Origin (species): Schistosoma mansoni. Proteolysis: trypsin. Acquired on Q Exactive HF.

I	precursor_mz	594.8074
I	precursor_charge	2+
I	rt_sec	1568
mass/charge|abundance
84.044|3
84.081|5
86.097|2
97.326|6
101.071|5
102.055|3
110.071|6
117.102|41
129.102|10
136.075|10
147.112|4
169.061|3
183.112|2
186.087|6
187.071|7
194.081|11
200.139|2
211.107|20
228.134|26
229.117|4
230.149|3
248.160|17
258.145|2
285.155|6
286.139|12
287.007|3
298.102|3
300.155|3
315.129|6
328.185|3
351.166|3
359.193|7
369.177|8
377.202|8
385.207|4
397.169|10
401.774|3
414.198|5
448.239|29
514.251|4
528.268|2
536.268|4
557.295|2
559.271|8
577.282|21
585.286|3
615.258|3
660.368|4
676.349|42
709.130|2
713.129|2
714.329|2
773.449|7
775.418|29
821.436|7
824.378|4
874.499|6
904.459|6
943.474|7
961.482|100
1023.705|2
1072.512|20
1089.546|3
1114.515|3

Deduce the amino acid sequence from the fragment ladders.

A precursor at m/z 594.8074 with charge 2+ means a neutral mass of 1187.600 Da.

From the C-terminus, the y series, with water plus one proton (19.018) as its origin:
y1 147.112: +128.094 = K
y2 248.160: +101.048 = T
y3 377.202: +129.042 = E
y4 448.239: +71.037 = A
y5 577.282: +129.043 = E
y6 676.349: +99.067 = V
y7 775.418: +99.069 = V
y8 904.459: +129.041 = E
y9 961.482: +57.023 = G
y10 1089.546: +128.064 = Q
MH+ - last y ion: 99.06 = V

Reading the b ions from the N-terminus, with a proton (1.007) as the start:
b2 228.134: +227.127 = possibly A + R, or L/I + N, or Q + V (order not shown)
b3 285.155: +57.021 = G
b4 414.198: +129.043 = E

The peptide that matches is VQGEVVEAETK, with a calculated mass of 1187.603 Da.

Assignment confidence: high
Explained peaks: {"147.11": "y1 +K", "248.16": "y2 +T", "377.20": "y3 +E", "448.24": "y4 +A", "577.28": "y5 +E", "676.35": "y6 +V", "775.42": "y7 +V", "904.46": "y8 +E", "961.48": "y9 +G", "1089.55": "y10 +Q", "228.13": "b2 +VQ", "285.16": "b3 +G", "414.20": "b4 +E", "129.10": "y1-H2O", "230.15": "y2-H2O", "359.19": "y3-H2O", "559.27": "y5-H2O", "943.47": "y9-H2O", "1072.51": "y10-NH3", "536.27": "y10-H2O^2", "211.11": "b2-NH3", "397.17": "b4-NH3", "200.14": "a2", "169.06": "internal-GE-H2O", "186.09": "internal-QG", "187.07": "internal-GE", "229.12": "internal-EV", "286.14": "internal-GEV", "300.16": "internal-VEA", "315.13": "internal-QGE", "328.19": "internal-EVV", "385.21": "internal-GEVV", "84.04": "immonium E-H2O", "84.08": "immonium K-NH3", "101.07": "immonium Q", "102.06": "immonium E"}